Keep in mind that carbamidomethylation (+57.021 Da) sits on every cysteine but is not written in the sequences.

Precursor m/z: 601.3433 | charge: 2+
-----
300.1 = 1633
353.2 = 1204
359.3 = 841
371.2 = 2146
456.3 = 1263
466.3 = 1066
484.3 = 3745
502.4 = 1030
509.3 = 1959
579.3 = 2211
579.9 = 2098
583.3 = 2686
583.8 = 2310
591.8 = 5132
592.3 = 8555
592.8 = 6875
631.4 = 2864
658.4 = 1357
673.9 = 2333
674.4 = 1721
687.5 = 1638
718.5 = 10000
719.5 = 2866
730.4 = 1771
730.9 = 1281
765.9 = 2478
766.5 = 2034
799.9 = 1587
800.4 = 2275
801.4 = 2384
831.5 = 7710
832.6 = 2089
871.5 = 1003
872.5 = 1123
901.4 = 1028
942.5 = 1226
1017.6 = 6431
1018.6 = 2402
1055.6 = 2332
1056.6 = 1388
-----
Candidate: ALGELSSGQVLK
Estimated probability: 0.99
Not ruled out: none in contention
Modifications: none
Molecular formula: C52H92N14O18
Calculated monoisotopic mass: 1200.6714 Da
Precursor error: +0.5 ppm
Intensity explained: 57%
Bonds covered: 8 of 11
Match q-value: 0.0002
Protein's organism: Acidithiobacillus caldus
Neutral mass: 1200.672 Da
Order taken from the database: A1-L2, G3-E4, G8-Q9
Peak annotations:
- 353.2: b4-H2O+
- 359.3: y3+
- 371.2: b4+
- 456.3: a5+
- 466.3: b5-H2O+
- 484.3: b5+
- 509.3: y10++
- 592.3: prec-H2O++
- 631.4: y6+
- 658.4: b7+
- 718.5: y7+
- 719.5: y7+ isotope
- 831.5: y8+
- 832.6: y8+ isotope
- 942.5: b10+
- 1017.6: y10+
- 1018.6: y10+ isotope
- 1055.6: b11+
- 1056.6: b11+ isotope

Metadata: Species sampled: Acidithiobacillus caldus. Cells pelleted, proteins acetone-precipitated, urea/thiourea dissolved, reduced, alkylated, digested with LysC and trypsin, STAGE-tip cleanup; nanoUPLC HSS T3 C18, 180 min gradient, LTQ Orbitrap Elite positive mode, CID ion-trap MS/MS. The sample: material: planktonic cells. The enzyme used for digestion was trypsin. Acquisition instrument: LTQ Orbitrap Elite. The fragment scans are low resolution (about ±0.5 m/z).